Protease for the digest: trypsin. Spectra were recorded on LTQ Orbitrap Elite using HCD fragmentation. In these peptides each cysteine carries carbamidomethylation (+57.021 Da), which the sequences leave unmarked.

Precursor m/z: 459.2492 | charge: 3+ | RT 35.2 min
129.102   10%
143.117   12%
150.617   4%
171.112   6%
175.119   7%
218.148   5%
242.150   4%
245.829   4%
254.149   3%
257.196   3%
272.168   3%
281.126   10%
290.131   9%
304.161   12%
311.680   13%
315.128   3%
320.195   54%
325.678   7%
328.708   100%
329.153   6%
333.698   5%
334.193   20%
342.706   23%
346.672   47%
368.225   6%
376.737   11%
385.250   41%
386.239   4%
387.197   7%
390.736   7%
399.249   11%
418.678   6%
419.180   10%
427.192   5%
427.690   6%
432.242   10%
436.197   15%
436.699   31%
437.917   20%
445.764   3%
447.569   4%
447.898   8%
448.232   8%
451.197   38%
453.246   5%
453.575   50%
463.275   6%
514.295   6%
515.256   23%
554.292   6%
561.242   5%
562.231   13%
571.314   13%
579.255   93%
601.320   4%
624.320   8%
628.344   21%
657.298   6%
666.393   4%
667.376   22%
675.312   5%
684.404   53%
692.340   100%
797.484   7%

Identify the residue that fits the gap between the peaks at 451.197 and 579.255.
The difference is 128.058, which corresponds to glutamine (Q), residue mass 128.059.

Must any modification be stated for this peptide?
Yes. The peptide carries the following: oxidation on M9.

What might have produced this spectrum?
1. KKEQGILQM[+15.9949]ER - 0.99

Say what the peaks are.
175.119: y1, 304.161: y2, 451.197: y3, 579.255: y4, 290.131: y4++, 692.340: y5, 346.672: y5++, 624.320: y10++, 257.196: b2, 129.102: b2++, 386.239: b3, 514.295: b4, 571.314: b5, 684.404: b6, 342.706: b6++, 797.484: b7, 399.249: b7++, 463.275: b8++, 601.320: b10++, 387.197: y3-CH4SO, 515.256: y4-CH4SO, 561.242: y4-H2O, 562.231: y4-NH3, 281.126: y4-H2O++, 628.344: y5-CH4SO, 675.312: y5-NH3, 368.225: b3-H2O, 554.292: b5-NH3, 666.393: b6-H2O, 667.376: b6-NH3, 333.698: b6-H2O++, 334.193: b6-NH3++, 390.736: b7-NH3++, 437.917: precursor-CH4SO+++, 453.246: precursor-H2O+++, 453.575: precursor-NH3+++, 143.117: GI-CO internal, 171.112: GI internal, 242.150: LQ internal, 315.128: EQG internal